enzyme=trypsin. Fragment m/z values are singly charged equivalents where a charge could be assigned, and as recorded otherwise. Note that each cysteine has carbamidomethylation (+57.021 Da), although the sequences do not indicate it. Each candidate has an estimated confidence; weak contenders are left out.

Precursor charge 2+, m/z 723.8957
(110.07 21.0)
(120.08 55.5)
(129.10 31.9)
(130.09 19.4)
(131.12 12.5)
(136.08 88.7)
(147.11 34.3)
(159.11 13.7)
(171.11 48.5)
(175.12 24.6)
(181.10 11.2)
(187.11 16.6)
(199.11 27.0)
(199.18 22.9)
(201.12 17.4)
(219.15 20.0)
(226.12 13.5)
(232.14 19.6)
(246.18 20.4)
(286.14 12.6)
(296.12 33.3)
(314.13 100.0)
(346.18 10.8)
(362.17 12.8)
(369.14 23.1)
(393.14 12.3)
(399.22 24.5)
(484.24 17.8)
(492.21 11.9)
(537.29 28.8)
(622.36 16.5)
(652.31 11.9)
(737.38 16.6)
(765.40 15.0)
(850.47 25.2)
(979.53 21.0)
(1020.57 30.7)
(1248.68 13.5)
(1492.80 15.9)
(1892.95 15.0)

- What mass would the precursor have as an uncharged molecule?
  Computed: 1445.777 Da. Method: (m/z − 1.00728) × 2.

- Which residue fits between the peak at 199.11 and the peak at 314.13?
  Here the gap is 115.02, a match for aspartate (D) with its residue mass of 115.03.

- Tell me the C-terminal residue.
  Lysine, written K.

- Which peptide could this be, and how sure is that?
  PTDLGIIDNYVVK
Confidence in the match: very high

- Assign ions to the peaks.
  129.10 → y1-H2O
130.09 → y1-NH3
136.08 → immonium Y
147.11 → y1
171.11 → a2
181.10 → b2-H2O
199.11 → b2
246.18 → y2
286.14 → a3
296.12 → b3-H2O
314.13 → b3
393.14 → internal DNY
399.22 → internal DLGI
484.24 → b5
492.21 → internal DNYV
622.36 → y5
737.38 → y6
850.47 → y7
1020.57 → y9
1248.68 → y11

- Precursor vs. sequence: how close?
  A theoretical m/z of 723.8956 puts the error at +0.2 ppm.

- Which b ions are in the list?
  b2, b3 and b5.

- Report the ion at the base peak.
  m/z: 314.13 | Ion: b3 | Description: the first 3 residues (PTD), charge 1+